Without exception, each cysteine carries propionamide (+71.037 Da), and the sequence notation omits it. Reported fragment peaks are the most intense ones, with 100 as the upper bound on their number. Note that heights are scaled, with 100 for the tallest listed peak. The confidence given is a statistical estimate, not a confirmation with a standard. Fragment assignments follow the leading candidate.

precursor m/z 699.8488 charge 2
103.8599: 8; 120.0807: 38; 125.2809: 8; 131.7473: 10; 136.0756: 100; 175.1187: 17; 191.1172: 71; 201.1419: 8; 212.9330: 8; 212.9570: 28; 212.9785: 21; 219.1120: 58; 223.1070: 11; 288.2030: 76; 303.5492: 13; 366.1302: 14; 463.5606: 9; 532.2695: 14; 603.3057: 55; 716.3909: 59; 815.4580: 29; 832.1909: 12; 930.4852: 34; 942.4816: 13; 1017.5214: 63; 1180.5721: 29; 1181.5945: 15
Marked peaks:
175.12 y1 +R
288.20 y2 +L
532.27 y4 +ED
603.31 y5 +A
716.39 y6 +L
815.46 y7 +V
930.49 y8 +D
1017.52 y9 +S
1180.57 y10 +Y
219.11 b2 +AF
191.12 a2
366.13 int YSD
120.08 imm F
136.08 imm Y
Rank 1: AFYSDVLAEDLR
Probability: 0.99
Mods: none | Calculated mass: 1397.6827 Da | Error: +0.3 ppm | Matched intensity: 80% | Cleavages seen: 9 of 11 | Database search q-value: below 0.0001 | From protein: Solute carrier family 12 member 3 (SLC12A3, F1MD59) | Position in protein: 707-718 | Organism: Bos taurus | Neutral mass: 1397.683 Da

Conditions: This sample is of Bos taurus origin. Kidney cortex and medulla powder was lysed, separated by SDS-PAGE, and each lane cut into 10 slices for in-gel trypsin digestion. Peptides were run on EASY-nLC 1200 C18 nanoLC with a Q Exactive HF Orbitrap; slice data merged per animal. The sample: strain: German Holstein; material: kidney cortex and medulla; medium: total mixed ration, 15% crude protein. Proteins were digested with trypsin. Instrument used: Q Exactive HF.